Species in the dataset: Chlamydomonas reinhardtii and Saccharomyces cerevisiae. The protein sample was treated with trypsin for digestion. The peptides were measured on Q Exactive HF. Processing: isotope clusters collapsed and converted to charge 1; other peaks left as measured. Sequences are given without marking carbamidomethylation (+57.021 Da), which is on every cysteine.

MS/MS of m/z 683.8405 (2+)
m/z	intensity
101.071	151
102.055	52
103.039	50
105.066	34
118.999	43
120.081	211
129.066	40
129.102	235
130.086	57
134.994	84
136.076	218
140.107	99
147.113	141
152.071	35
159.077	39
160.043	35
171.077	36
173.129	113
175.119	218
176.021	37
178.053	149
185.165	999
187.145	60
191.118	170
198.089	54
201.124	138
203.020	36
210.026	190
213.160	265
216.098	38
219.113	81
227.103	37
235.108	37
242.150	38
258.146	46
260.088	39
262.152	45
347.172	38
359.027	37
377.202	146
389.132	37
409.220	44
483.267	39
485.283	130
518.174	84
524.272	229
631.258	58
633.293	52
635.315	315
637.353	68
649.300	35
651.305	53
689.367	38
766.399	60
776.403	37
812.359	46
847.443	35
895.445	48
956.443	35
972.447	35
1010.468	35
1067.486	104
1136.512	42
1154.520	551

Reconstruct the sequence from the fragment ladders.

The neutral mass is 1365.666 Da for the 2+ precursor at m/z 683.8405.

y ions read from the C-terminal end; the starting point is water plus a proton (19.018):
y1 147.113: +128.095 = K
y3 377.202: +230.089 = a gap (could be E + T, or M + V, in either order)
y4 524.272: +147.070 = F
y5 637.353: +113.081 = L/I
y6 766.399: +129.046 = E
y7 895.445: +129.046 = E
y8 1010.468: +115.023 = D
y9 1067.486: +57.018 = G
y10 1154.520: +87.034 = S
Step from the final y ion to the whole peptide (MH+): 212.15 = a gap (could be L/I + V, in either order)

These steps get as far as {212.15}SGDEELF{230.089}K, leaving the gaps open. L is written for L/I.

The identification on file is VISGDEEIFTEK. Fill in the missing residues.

212.15 = VI (calculated 212.152)
230.089 = TE (calculated 230.090)
Total: 1365.666 Da calculated, 1365.666 Da from the precursor.

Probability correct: 0.99
Ion assignments: immonium E (102.06); immonium F (120.08); y1-H2O (129.10); y1-NH3 (130.09); y1 (147.11); int(IS-CO) (173.13); a2 (185.17); int(IS) (201.12); b2 (213.16); y2-H2O (258.15); int(SGD) (260.09); y3 (377.20); int(SGDE) (389.13); y4 (524.27); y5 (637.35); y6 (766.40); y7 (895.45); y8 (1010.47); y9 (1067.49); y10-H2O (1136.51); y10 (1154.52)